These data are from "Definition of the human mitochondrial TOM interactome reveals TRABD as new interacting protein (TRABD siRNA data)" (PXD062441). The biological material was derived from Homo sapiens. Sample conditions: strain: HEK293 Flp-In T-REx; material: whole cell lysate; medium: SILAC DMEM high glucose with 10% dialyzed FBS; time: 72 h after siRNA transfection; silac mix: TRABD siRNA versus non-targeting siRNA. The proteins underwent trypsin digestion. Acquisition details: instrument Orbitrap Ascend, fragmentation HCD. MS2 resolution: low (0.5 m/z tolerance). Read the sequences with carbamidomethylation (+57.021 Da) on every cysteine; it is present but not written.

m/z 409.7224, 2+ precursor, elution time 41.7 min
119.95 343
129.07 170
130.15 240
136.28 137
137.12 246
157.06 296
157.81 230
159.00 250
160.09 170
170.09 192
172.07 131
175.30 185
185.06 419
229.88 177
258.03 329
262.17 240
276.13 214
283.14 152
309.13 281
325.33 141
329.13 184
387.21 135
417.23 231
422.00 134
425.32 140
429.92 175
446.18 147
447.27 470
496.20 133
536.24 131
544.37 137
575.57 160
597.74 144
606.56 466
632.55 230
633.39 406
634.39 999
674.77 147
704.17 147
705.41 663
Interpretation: not identified